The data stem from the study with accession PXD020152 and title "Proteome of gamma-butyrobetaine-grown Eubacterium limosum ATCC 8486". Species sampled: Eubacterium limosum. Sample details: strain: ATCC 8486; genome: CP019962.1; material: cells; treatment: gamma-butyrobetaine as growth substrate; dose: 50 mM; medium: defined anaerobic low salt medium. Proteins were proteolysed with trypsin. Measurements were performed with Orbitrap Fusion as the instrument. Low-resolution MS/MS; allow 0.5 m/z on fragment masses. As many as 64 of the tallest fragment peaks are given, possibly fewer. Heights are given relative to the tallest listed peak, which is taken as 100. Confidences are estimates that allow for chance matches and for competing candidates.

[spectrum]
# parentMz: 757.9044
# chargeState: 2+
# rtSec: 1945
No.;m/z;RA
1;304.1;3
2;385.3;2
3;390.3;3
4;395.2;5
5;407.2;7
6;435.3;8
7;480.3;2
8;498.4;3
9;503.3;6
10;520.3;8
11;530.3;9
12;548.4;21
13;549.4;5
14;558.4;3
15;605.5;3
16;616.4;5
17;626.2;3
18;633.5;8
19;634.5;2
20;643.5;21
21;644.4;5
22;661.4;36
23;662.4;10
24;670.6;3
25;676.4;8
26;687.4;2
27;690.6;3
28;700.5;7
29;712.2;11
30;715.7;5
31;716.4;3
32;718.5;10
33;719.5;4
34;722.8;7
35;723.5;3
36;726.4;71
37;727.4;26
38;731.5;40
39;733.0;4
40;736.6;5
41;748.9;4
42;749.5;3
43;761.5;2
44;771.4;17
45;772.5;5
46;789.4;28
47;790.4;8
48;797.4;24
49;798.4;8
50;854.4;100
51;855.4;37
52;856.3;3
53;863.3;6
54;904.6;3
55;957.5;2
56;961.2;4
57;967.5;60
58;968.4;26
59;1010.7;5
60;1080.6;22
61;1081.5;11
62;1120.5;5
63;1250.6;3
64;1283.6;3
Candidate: YTGLILGAPAYYGR
Confidence: 99%
Alternatives: n/a
Mods: none
Calculated mass: 1513.7929 Da
Intensity explained: 81%
Bond coverage: 9 of 13
Precursor neutral mass: 1513.794 Da
Stretches of unproven order: T2-L4, P9-A10, G13-R14
What each peak is: y3 395.2, y4 558.4, y6 726.4, y7 797.4, y8 854.4, y9 967.5, y10 1080.6, y13 2+ 676.4, b4 435.3, b5 548.4, b6 661.4, b7 718.5, b8 789.4, b10 957.5, b11 1120.5, b12 1283.6, b3-H2O 304.1, b5-H2O 530.3, b6-H2O 643.5, b7-H2O 700.5, b8-H2O 771.4, a4 407.2, a5 520.3, a6 633.5, a8 761.5, b5 iso1 549.4, b6 iso1 662.4, b7 iso1 719.5, y6 iso1 727.4, b8-H2O iso1 772.5, b8 iso1 790.4, y7 iso1 798.4, y8 iso1 855.4, y9 iso1 968.4, y10 iso1 1081.5